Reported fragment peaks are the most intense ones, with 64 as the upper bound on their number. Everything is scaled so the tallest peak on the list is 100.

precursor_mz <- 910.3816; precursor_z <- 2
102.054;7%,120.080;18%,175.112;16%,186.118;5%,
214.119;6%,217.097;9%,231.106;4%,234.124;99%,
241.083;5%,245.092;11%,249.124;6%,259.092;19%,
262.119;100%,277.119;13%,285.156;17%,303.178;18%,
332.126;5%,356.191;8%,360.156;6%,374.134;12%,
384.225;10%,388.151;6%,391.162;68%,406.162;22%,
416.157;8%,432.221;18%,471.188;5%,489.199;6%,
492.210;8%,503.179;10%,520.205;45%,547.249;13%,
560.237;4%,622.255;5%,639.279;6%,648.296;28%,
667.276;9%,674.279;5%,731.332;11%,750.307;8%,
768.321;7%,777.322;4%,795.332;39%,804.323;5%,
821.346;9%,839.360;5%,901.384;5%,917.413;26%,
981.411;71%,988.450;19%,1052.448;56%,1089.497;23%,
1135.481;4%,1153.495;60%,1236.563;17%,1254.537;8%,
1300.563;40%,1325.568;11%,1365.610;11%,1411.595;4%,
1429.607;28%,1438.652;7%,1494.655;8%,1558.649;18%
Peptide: NFEEFTAWM[Oxidation]TDEQR
Estimated confidence: 0.99
Lower-ranked matches: none in contention
Chemical formula: C79H110N20O28S; Error: -1.8 ppm; Explained intensity: 87%; Bonds covered: 11 of 13; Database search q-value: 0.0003; Neutral mass: 1818.749 Da
Peak identities: [(102.054, "immonium E"), (120.080, "immonium F"), (234.124, "a2"), (241.083, "internal-EE-H2O"), (245.092, "b2-NH3"), (249.124, "internal-FT"), (259.092, "internal-EE"), (262.119, "b2"), (277.119, "internal-FE"), (303.178, "y2"), (374.134, "b3-NH3"), (388.151, "internal-FEE-H2O"), (391.162, "b3"), (406.162, "internal-FEE"), (432.221, "y3"), (492.210, "a4"), (503.179, "b4-NH3"), (520.205, "b4"), (547.249, "y4"), (639.279, "a5"), (648.296, "y5"), (667.276, "b5"), (731.332, "y6-CH4SO"), (750.307, "b6-H2O"), (768.321, "b6"), (777.322, "y6-H2O"), (795.332, "y6"), (821.346, "b7-H2O"), (839.360, "b7"), (901.384, "precursor-H2O 2+"), (917.413, "y7-CH4SO"), (981.411, "y7"), (988.450, "y8-CH4SO"), (1052.448, "y8"), (1089.497, "y9-CH4SO"), (1135.481, "y9-H2O"), (1153.495, "y9"), (1236.563, "y10-CH4SO"), (1300.563, "y10"), (1365.610, "y11-CH4SO"), (1411.595, "y11-H2O"), (1429.607, "y11"), (1494.655, "y12-CH4SO"), (1558.649, "y12")]

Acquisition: Species sampled: Heligmosomoides polygyrus bakeri. Sample conditions: material: excretory-secretory products; time: L4 stage (6 days post infection). Cleaved with trypsin. The mass spectrometer was LTQ Orbitrap Elite.